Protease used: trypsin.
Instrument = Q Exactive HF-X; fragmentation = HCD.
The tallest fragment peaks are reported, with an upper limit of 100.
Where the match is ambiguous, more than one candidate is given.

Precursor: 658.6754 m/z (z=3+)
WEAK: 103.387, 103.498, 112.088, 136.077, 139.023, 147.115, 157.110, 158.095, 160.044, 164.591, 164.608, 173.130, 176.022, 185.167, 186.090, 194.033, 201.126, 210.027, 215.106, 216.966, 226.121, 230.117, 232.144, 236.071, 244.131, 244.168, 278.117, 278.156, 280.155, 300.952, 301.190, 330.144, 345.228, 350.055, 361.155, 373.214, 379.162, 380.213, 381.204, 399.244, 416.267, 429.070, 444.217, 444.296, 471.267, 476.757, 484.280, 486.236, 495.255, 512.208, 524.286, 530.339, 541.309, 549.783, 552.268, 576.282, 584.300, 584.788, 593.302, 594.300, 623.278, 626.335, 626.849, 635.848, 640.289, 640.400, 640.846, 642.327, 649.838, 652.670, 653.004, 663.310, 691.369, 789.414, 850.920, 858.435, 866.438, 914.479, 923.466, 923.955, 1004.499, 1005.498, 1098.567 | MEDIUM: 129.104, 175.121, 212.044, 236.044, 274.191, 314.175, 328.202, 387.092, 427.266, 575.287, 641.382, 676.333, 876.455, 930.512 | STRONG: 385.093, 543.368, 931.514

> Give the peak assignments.
175.121 = y1+, 274.191 = y2+, 575.287 = y5+, 676.333 = y6+, 789.414 = y7+, 876.455 = y8+, 1005.498 = y9+, 866.438 = y16++, 923.466 = y17++, 541.309 = b5+, 1098.567 = b10+, 549.783 = b10++, 593.302 = b11++, 649.838 = b12++, 850.920 = b16++, 157.110 = y1-H2O+, 158.095 = y1-NH3+, 858.435 = y8-H2O+, 226.121 = b2-NH3+, 524.286 = b5-NH3+, 476.757 = b9-NH3++, 584.300 = b11-H2O++, 584.788 = b11-NH3++, 640.846 = b12-H2O++, 691.369 = b13-H2O++, 652.670 = p-H2O+++, 653.004 = p-NH3+++, 112.088 = Imm-R-NH3

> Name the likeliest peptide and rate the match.
* KNGQLKDNAESLTGEDVR [very high, 99%]

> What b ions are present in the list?
b5, b10, b11, b12 and b16.

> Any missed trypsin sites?
2 missed, following K1 and K6.

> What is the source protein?
DNA gyrase subunit B (gyrB, A0AB35FYF1, Leuconostoc gelidum), residues 332 to 349 (other genes whose proteins hold it: 1).